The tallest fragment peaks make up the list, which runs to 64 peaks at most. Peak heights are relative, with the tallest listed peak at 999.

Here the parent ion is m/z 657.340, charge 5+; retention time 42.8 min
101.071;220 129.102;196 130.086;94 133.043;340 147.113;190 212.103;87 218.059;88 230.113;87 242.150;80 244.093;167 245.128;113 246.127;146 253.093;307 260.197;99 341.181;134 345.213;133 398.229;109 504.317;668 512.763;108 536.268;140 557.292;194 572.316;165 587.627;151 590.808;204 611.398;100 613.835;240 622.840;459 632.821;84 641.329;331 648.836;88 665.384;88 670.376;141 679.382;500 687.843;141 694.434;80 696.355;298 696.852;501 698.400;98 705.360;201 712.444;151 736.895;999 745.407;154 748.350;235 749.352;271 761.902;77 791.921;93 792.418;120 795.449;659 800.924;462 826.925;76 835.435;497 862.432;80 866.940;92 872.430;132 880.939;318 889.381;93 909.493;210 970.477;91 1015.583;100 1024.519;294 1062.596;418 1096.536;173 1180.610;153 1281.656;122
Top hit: LRNKVTPNGYTLDQC[Carbamidomethyl]IQTGVDNPGHPFIK
Assignment confidence: confident, 99%
Monoisotopic mass: 3281.6615 Da; Intensity explained: 73%; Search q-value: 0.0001; Source protein: Creatine kinase S-type, mitochondrial (CKMT2, P17540); Position in protein: 76-104; Species: Homo sapiens; Observed mass: 3281.664 Da
Identified fragments:
101.071,immonium Q
129.102,y1-H2O
130.086,y1-NH3
133.043,immonium C(cam)
147.113,y1
212.103,internal-PN
230.113,internal-QT
242.150,internal-IQ
244.093,internal-DQ
245.128,internal-PF
260.197,y2
398.229,y7 2+
504.317,y4
512.763,y9 2+
572.316,b10 2+
587.627,b15 3+
590.808,y11 2+
611.398,b5
613.835,b11-H2O 2+
622.840,b11 2+
632.821,y12-NH3 2+
641.329,y12 2+
670.376,b12-H2O 2+
679.382,b12 2+
694.434,b6-H2O
696.355,y13-H2O 2+
696.852,y13-NH3 2+
698.400,y6
705.360,y13 2+
712.444,b6
736.895,b13 2+
761.902,y14 2+
791.921,b14-H2O 2+
792.418,b14-NH3 2+
795.449,y7
800.924,b14 2+
862.432,b23 3+
872.430,b15-NH3 2+
880.939,b15 2+
909.493,y8
1024.519,y9
1180.610,y11
1281.656,y12

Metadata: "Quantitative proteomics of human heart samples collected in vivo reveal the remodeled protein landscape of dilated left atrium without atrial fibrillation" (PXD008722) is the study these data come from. The biological source of the sample is Homo sapiens. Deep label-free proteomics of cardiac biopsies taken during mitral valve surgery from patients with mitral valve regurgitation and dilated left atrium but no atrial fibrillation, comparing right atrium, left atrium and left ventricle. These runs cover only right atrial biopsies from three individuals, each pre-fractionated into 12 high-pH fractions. The sample: material: right atrium biopsy; clinical group: mitral valve regurgitation; fraction: 4. The protease used was trypsin. Acquired on Q Exactive with HCD.